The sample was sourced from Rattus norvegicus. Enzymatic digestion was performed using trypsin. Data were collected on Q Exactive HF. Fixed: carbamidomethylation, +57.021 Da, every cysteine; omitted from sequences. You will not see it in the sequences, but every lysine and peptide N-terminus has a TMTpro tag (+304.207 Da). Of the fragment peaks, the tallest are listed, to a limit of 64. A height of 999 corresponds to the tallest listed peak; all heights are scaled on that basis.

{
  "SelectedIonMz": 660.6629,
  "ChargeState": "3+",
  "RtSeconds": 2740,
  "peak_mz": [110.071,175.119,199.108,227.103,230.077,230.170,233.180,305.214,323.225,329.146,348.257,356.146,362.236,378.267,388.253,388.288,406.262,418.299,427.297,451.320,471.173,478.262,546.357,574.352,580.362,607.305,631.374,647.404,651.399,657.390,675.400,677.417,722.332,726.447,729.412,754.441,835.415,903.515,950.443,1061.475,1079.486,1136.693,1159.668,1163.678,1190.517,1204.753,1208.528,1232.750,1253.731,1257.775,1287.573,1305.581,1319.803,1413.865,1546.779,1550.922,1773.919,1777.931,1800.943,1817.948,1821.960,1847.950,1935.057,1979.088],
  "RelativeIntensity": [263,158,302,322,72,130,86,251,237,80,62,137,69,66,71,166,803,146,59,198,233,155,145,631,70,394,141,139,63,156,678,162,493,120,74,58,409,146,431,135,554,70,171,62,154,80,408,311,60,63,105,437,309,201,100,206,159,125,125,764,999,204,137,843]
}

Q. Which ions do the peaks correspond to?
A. y1+ 175.119; int(TP) 199.108; int(PE) 227.103; intact tag 305.214; int(PEE) 356.146; a1+ 378.267; b1+ 406.262; int(PEED) 471.173; y4+ 478.262; a3+ 546.357; b3+ 574.352; y5+ 607.305; a4+ 647.404; b4-H2O+ 657.390; b4+ 675.400; y6+ 722.332; b5-H2O+ 754.441; y7+ 835.415; y8+ 950.443; y9-H2O+ 1061.475; y9+ 1079.486; y10-H2O+ 1190.517; y10+ 1208.528; y11-H2O+ 1287.573; y11+ 1305.581

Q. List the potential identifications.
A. TPATPEEDLDETTTR [99%]

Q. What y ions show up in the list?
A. y1, y4, y5, y6, y7, y8, y9, y10 and y11.

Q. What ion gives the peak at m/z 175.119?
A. Peak at m/z 175.119, assigned y1+: the last residue (R), charge 1+.